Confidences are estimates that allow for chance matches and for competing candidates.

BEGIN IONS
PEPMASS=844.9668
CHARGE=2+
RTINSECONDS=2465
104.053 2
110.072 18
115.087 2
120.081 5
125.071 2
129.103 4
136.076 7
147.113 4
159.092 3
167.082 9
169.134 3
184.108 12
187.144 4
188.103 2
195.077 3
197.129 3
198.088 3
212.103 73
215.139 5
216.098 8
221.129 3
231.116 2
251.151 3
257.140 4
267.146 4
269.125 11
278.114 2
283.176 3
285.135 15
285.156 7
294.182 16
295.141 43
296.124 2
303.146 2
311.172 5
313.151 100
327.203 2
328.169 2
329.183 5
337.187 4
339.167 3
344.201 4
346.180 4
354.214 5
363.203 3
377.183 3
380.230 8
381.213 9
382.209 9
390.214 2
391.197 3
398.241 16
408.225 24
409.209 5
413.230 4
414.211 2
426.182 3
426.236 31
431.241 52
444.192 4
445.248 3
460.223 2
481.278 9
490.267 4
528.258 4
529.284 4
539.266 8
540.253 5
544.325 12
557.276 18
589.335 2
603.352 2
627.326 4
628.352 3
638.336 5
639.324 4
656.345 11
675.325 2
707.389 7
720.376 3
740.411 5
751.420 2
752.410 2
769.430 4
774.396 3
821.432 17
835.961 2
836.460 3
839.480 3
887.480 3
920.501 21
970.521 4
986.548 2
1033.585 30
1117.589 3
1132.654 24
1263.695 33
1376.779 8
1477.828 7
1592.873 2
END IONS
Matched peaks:
* 104.053 = imm M
* 110.072 = imm H
* 120.081 = imm F
* 129.103 = y1-H2O
* 136.076 = imm Y
* 147.113 = y1
* 184.108 = a2
* 187.144 = int. TI-CO
* 188.103 = int. NT-CO
* 195.077 = b2-NH3
* 197.129 = int. TI-H2O
* 198.088 = int. NT-H2O
* 212.103 = b2
* 215.139 = int. TI
* 216.098 = int. NT
* 231.116 = int. MV
* 251.151 = int. IH
* 257.140 = int. HF-CO
* 278.114 = int. NY
* 285.135 = int. HF
* 285.156 = a3
* 294.182 = y2
* 295.141 = b3-H2O
* 296.124 = b3-NH3
* 311.172 = int. NTI-H2O
* 313.151 = b3
* 327.203 = int. LVN
* 328.169 = int. TIM-H2O
* 329.183 = int. NTI
* 344.201 = int. IMV
* 346.180 = int. TIM
* 377.183 = int. VNY
* 391.197 = int. NYI
* 398.241 = a4
* 408.225 = b4-H2O
* 409.209 = b4-NH3
* 413.230 = y3-H2O
* 414.211 = y3-NH3
* 426.236 = b4
* 431.241 = y3
* 445.248 = int. TIMV
* 460.223 = int. NTIM
* 490.267 = int. LVNY
* 528.258 = int. NYIH
* 529.284 = a5
* 539.266 = b5-H2O
* 540.253 = b5-NH3
* 544.325 = y4
* 557.276 = b5
* 628.352 = a6
* 638.336 = b6-H2O
* 639.324 = b6-NH3
* 656.345 = b6
* 707.389 = y5
* 751.420 = b7-H2O
* 752.410 = b7-NH3
* 769.430 = b7
* 821.432 = y6
* 835.961 = p-H2O^2
* 836.460 = p-NH3^2
* 920.501 = y7
* 1033.585 = y8
* 1132.654 = y9
* 1263.695 = y10
* 1376.779 = y11
* 1477.828 = y12
Ranked matches: {"PNTIMVLVNYIHFK": "confident"}
Modified residues: none; Chemical formula: C80H125N19O19S; Cleavages seen: 12 of 13; Protein match: Thyroxine-binding globulin (SERPINA7, P05543); Location: 194-207

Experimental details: Species of origin: Homo sapiens. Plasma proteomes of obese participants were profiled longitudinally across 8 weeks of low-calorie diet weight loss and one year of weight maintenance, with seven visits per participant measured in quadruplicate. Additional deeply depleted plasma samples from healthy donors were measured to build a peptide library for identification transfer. Sample conditions: material: blood plasma. The sample was digested using trypsin. Which fragmentation method? HCD.